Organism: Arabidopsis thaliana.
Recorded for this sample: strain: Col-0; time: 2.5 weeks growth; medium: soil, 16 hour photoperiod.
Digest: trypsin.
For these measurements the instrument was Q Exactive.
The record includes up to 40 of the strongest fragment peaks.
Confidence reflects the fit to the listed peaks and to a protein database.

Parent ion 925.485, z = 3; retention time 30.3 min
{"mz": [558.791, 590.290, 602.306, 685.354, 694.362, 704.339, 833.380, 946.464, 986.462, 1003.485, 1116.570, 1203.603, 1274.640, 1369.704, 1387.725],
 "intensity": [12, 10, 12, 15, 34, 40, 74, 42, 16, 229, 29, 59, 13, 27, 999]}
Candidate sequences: none found
Observed mass: 2773.433 Da